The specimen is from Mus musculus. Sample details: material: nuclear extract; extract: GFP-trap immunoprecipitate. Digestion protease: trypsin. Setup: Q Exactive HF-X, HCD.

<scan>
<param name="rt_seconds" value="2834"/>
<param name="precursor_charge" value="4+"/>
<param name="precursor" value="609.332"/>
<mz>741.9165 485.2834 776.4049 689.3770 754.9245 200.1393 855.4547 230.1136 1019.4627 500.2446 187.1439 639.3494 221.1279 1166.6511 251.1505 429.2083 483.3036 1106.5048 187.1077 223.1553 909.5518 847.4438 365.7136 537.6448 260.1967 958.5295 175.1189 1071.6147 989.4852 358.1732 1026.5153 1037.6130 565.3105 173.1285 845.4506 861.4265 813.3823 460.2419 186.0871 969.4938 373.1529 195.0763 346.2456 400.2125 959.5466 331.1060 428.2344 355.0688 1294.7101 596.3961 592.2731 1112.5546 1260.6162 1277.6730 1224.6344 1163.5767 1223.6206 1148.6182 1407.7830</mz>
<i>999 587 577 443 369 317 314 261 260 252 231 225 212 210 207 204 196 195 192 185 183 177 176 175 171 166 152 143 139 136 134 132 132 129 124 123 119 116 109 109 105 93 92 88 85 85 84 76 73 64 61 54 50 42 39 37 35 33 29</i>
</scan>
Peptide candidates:
1. TQQAAQANITLQEQIEAIHKAK - very strong, 99%
Modifications: none
Calculated mass: 2433.2976 Da
Intensity explained: 27%
Cleavages seen: 13 of 21
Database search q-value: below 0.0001
Protein match: Splicing factor 3A subunit 1 (Sf3a1, Q8K4Z5)
Protein's organism: Mus musculus
Order not fixed by the main ion series: T1-Q2, Q6-N8, I15-I18, K20-K22
Peak assignments: 200.1393 -> y2-H2O; 230.1136 -> b2; 346.2456 -> y3; 358.1732 -> b3; 429.2083 -> b4; 483.3036 -> y4; 500.2446 -> b5; 639.3494 -> y11-NH3^2; 754.9245 -> y13^2; 813.3823 -> b8; 909.5518 -> y8; 1037.6130 -> y9; 1166.6511 -> y10; 1277.6730 -> y11-NH3; 1294.7101 -> y11; 1407.7830 -> y12